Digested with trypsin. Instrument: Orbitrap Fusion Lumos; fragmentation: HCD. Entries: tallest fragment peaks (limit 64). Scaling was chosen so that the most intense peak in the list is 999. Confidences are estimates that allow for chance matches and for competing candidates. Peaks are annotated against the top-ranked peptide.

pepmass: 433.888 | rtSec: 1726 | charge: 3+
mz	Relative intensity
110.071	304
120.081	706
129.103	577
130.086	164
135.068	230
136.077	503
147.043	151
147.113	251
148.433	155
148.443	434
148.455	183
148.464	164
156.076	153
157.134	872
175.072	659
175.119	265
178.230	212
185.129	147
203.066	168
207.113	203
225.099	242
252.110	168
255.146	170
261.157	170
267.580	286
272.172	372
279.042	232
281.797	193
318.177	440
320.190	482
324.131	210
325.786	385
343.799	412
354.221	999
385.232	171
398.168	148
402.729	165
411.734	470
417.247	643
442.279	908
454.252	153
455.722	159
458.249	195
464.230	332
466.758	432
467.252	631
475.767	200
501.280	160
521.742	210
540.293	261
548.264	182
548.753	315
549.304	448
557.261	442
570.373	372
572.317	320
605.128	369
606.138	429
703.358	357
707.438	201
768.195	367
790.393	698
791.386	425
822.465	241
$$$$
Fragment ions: y_1 at 175.119 | y_2 at 272.172 | y_4 at 442.279 | y_5 at 570.373 | y_6 at 707.438 | y_6(2+) at 354.221 | y_7 at 822.465 | y_7(2+) at 411.734 | y_8(2+) at 475.767 | y_9(2+) at 549.304 | b_2 at 203.066 | y_2-17 at 255.146 | y_7-18(2+) at 402.729 | y_8-18(2+) at 466.758 | y_8-17(2+) at 467.252 | y_9-18(2+) at 540.293 | a_2 at 175.072 | immonium H at 110.071 | immonium F at 120.081
Top candidate: DSFQDHKGLPR
Conf.: high, 99%
Modifications: none
Elemental formula: C56H86N18O18
Calculated monoisotopic mass: 1298.6367 Da
Share of listed intensity explained: 37%
Bond coverage: 8 of 10